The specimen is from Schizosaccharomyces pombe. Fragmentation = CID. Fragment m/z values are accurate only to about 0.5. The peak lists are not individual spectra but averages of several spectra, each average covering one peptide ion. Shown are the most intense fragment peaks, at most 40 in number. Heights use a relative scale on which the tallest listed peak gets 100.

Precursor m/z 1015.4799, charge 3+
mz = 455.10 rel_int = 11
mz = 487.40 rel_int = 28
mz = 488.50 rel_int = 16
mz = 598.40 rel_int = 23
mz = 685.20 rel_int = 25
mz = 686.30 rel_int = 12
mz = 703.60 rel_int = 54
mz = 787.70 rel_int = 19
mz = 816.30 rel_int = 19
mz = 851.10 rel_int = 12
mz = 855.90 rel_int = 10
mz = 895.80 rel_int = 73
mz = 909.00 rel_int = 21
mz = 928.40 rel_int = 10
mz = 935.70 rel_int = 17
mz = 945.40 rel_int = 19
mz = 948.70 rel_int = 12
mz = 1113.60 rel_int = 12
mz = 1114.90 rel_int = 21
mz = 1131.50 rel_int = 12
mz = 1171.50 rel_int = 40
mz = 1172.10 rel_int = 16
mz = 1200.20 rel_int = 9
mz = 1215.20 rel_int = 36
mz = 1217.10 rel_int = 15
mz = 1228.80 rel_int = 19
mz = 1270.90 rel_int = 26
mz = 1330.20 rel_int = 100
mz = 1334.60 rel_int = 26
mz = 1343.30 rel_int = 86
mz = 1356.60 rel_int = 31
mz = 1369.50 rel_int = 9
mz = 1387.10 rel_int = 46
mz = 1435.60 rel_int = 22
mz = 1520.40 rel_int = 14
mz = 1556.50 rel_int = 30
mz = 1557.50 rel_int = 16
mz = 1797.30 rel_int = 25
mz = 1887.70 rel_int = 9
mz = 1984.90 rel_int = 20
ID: EIVPDGEIM[+15.9949]DLQSIEEVADELSETNPR
Assignment confidence: fairly high
Monoisotopic mass: 3043.4180 Da; Bond coverage: 13 of 26; Protein: Actin-depolymerizing factor gmf1 (gmf1, O13808); Protein positions: 43-69; Protein's organism: Schizosaccharomyces pombe
Marked peaks:
| m/z | ion |
|---|---|
| 1330.20 | b24^2 |
| 1343.30 | y24-H2O^2 |
| 703.60 | y6 |
| 1387.10 | b25^2 |
| 1171.50 | b21^2 |
| 1215.20 | b22^2 |
| 1356.60 | b12 |
| 1556.50 | b14 |
| 487.40 | y4 |
| 685.20 | y6-H2O |
| 598.40 | y5-H2O |
| 1435.60 | b26^2 |
| 909.00 | y16^2 |
| 1114.90 | b20^2 |
| 1984.90 | b18 |
| 945.40 | y8 |
| 816.30 | y7 |
| 1557.50 | b14 13C |
| 948.70 | b17-H2O^2 |
| 1113.60 | y10-H2O |
| 686.30 | y6-H2O 13C |
| 1131.50 | y10 |
| 928.40 | y8-NH3 |